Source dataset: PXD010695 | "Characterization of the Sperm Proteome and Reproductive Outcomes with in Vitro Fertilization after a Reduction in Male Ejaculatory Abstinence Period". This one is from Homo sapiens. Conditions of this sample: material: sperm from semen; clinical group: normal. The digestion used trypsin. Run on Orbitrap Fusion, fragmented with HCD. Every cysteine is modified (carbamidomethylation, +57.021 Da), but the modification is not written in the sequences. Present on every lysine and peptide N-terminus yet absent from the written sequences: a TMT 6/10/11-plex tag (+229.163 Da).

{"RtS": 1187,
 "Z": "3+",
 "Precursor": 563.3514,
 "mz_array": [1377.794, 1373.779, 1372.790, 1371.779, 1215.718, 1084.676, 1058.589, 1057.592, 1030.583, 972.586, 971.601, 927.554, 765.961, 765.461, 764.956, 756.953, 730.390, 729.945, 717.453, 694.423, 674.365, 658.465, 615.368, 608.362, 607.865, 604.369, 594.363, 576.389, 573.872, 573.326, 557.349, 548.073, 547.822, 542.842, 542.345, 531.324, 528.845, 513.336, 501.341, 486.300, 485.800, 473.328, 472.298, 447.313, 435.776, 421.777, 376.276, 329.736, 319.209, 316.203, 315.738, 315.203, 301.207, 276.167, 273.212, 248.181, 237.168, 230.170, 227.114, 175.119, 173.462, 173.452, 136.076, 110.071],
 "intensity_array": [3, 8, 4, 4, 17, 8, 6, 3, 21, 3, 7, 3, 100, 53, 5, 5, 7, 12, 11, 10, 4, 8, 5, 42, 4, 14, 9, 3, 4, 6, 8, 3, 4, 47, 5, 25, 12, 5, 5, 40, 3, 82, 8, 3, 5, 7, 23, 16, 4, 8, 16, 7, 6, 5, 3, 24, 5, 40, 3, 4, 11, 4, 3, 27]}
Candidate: AKPSELMPK
Reliability: 99%
Chemical formula: C68[13C]12H137N14[15N]3O19S | Monoisotopic mass: 1687.0311 Da | Matched intensity: 48% | Cleavages seen: 7 of 8 | Protein match: WASH complex subunit 5 (WASHC5, Q12768) | Protein positions: 732-740 | Organism: Homo sapiens | Precursor neutral mass: 1687.032 Da
Peak labels:
376.276	y1
473.328	y2
237.168	y2++
604.369	y3
717.453	y4
1030.583	y7
694.423	y8++
301.207	b1
658.465	b2
329.736	b2++
421.777	b4++
971.601	b5
486.300	b5++
1084.676	b6
542.842	b6++
1215.718	b7
608.362	b7++
273.212	a1
557.349	parent-H2O+++
230.170	cleaved tag